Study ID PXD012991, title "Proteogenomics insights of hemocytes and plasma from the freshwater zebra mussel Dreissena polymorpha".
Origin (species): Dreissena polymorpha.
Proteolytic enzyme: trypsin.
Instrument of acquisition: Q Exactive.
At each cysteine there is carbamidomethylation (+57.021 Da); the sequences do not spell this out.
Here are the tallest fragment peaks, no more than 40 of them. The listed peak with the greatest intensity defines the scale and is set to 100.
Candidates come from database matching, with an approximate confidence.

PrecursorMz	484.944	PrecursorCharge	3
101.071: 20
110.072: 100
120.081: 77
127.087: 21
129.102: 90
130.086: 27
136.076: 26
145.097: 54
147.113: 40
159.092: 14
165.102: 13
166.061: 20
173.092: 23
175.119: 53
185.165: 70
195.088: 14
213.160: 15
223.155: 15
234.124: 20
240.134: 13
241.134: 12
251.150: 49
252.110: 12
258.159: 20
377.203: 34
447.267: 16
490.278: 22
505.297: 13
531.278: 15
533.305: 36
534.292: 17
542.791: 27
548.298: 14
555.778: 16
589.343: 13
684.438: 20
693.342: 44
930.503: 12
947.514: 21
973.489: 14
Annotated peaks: -
What it could be: none found
Precursor neutral mass: 1451.810 Da